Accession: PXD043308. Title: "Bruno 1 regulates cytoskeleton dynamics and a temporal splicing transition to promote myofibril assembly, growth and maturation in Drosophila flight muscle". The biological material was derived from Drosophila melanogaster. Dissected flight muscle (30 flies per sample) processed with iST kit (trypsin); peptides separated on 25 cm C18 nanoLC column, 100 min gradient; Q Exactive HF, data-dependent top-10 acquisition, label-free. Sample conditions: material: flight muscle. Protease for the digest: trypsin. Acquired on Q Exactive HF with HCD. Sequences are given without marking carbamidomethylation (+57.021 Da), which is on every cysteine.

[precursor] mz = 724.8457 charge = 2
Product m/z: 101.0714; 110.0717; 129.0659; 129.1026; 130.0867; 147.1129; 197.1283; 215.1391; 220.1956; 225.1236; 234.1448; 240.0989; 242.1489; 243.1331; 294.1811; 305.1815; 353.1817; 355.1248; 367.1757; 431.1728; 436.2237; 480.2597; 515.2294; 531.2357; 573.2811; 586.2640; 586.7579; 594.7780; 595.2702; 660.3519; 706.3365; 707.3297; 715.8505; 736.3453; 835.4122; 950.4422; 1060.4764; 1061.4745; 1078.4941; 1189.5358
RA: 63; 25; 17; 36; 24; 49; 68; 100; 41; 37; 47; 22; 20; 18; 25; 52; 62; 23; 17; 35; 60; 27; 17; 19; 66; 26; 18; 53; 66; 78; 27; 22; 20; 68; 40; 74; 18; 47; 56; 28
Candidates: no confident match